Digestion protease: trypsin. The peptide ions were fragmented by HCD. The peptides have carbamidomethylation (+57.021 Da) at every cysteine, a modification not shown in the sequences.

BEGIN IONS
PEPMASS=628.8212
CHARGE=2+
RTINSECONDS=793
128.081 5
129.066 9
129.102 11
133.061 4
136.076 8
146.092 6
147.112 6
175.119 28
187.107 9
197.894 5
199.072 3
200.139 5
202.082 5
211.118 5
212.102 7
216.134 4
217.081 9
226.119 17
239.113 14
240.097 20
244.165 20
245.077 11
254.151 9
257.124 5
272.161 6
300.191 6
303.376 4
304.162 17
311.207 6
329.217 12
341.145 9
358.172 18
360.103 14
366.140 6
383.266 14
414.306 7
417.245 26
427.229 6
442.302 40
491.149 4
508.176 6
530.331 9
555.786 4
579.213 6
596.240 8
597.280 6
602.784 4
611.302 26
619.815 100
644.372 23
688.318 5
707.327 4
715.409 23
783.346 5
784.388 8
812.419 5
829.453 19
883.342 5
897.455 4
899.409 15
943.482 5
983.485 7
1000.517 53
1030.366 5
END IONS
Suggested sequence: QQGNNANILER (confidence 99%)
Modifications: none
Formula: C50H85N19O19
Theoretical neutral mass: 1255.6269 Da
Intensity explained: 46%
Taxon: Stylophora pistillata
Order not shown by the fragments: G3-N4
Identified fragments: 175.119: y1 +R, 304.162: y2 +E, 417.245: y3 +L, 530.331: y4 +I, 644.372: y5 +N, 715.409: y6 +A, 829.453: y7 +N, 1000.517: y9 +GN, 257.124: b2 +QQ, 812.419: y7-NH3, 983.485: y9-NH3, 555.786: y10-H2O++, 239.113: b2-H2O, 240.097: b2-NH3, 596.240: b6-NH3, 619.815: parent-H2O++